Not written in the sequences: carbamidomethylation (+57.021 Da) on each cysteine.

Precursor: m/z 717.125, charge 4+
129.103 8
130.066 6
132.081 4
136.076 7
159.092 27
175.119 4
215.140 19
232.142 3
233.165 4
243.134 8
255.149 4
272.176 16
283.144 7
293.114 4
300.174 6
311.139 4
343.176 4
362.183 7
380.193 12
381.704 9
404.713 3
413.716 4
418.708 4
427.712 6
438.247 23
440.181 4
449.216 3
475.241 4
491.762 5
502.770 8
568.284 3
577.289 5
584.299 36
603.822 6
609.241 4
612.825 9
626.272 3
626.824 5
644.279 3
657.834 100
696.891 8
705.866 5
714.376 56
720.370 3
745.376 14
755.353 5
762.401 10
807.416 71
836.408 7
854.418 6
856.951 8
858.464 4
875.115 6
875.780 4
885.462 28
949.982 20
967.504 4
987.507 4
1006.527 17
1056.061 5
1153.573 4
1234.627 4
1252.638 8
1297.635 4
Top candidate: EIHSCKVLEGVWIFYELPNYRGR
How sure: 99%
Modified residues: only the fixed ones | Elemental formula: C132H197N35O35S | Explained intensity: 86% | Bond coverage: 16 of 22 | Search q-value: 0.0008 | Order not shown by the fragments: E1-I2, S4-K6, P18-R21
Marked peaks: 175.119 (y1) | 232.142 (y2) | 762.401 (y6) | 381.704 (y6 2+) | 438.247 (y7 2+) | 502.770 (y8 2+) | 584.299 (y9 2+) | 657.834 (y10 2+) | 714.376 (y11 2+) | 807.416 (y12 2+) | 856.951 (y13 2+) | 885.462 (y14 2+) | 949.982 (y15 2+) | 1006.527 (y16 2+) | 1056.061 (y17 2+) | 875.115 (y21 3+) | 243.134 (b2) | 380.193 (b3) | 755.353 (b6) | 854.418 (b7) | 427.712 (b7 2+) | 967.504 (b8) | 1153.573 (b10) | 577.289 (b10 2+) | 1252.638 (b11) | 626.824 (b11 2+) | 745.376 (y6-NH3) | 858.464 (y7-NH3) | 987.507 (y8-NH3) | 1297.635 (y10-NH3) | 705.866 (y11-NH3 2+) | 362.183 (b3-H2O) | 449.216 (b4-H2O) | 609.241 (b5-H2O) | 836.408 (b7-H2O) | 418.708 (b7-H2O 2+) | 568.284 (b10-H2O 2+) | 1234.627 (b11-H2O) | 215.140 (a2) | 283.144 (internal-FY-CO) | 293.114 (internal-YE) | 311.139 (internal-FY) | 343.176 (internal-GVW) | 440.181 (internal-FYE) | 136.076 (Imm-Y) | 159.092 (Imm-W)

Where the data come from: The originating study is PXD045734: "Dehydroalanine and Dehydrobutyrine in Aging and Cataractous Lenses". Material from Homo sapiens was analysed. Conditions of this sample: material: lens fiber cells; extract: urea-insoluble fraction; lens region: outer nucleus. Cleavage enzyme: trypsin. Instrument = Q Exactive; fragmentation = HCD.